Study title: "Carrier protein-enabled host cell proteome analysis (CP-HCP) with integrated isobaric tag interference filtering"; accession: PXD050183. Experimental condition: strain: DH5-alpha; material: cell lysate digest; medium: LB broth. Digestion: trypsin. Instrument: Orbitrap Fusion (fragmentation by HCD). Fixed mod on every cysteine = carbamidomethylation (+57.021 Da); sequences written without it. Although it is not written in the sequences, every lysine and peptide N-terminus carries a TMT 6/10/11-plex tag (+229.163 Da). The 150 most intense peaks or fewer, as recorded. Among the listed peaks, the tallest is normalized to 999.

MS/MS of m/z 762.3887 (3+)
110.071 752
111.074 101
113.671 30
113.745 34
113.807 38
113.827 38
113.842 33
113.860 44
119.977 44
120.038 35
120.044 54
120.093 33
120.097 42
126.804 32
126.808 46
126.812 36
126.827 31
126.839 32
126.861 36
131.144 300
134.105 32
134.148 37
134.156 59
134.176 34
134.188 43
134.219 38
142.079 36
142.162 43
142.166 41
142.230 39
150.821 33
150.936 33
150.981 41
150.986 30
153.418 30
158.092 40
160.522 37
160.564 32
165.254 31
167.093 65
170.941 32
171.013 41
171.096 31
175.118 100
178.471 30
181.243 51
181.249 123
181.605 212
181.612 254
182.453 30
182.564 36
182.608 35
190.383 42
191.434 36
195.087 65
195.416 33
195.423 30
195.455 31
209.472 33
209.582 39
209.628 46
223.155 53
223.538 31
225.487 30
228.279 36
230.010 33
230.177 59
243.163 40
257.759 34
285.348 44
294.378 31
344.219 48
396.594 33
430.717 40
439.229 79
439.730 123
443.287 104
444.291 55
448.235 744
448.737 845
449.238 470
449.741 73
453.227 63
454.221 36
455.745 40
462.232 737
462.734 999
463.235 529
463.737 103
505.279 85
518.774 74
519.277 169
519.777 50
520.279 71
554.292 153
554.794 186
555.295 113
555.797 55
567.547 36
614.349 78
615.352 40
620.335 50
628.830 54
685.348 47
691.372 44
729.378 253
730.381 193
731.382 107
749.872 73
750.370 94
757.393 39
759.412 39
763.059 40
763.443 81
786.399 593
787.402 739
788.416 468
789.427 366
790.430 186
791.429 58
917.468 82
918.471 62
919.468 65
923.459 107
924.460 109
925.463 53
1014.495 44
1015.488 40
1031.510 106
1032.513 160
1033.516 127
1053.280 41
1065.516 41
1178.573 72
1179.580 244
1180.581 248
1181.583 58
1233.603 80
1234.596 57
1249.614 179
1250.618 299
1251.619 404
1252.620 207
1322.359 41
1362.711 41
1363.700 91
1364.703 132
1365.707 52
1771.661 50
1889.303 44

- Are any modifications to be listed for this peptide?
  None to report.

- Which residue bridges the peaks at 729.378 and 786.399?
  The difference is 57.021, which corresponds to glycine (G), residue mass 57.021.

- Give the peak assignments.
  imm(H) (110.071), imm(H) iso1 (111.074), reporter (131.144), y1-NH3 (158.092), y1 (175.118), b2 (344.219), b3 (443.287), b3 iso1 (444.291), b8-H2O 2+ (453.227), b8 2+ (462.232), b9 2+ (518.774), b10 2+ (554.292), b10 2+ iso1 (554.794), b10 2+ iso2 (555.295), b10 2+ iso3 (555.797), b5 (614.349), b5 iso1 (615.352), y6 (620.335), y7 (691.372), b6 (729.378), b6 iso1 (730.381), b6 iso2 (731.382), y14 2+ (750.370), b7 (786.399), y8 (788.416), y8 iso1 (789.427), y8 iso2 (790.430), y8 iso3 (791.429), y9 (917.468), y9 iso1 (918.471), y9 iso2 (919.468), b8 (923.459), b8 iso1 (924.460), b8 iso2 (925.463), y10-NH3 (1014.495), y10 (1031.510), y11 (1178.573), y12 (1249.614), y13 (1362.711)

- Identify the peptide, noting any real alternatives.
  GGVGNDGHIAFNEPASSLASR (0.99)

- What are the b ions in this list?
  b2, b3, b5, b6, b7, b8, b9 and b10.

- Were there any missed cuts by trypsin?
  The peptide contains none.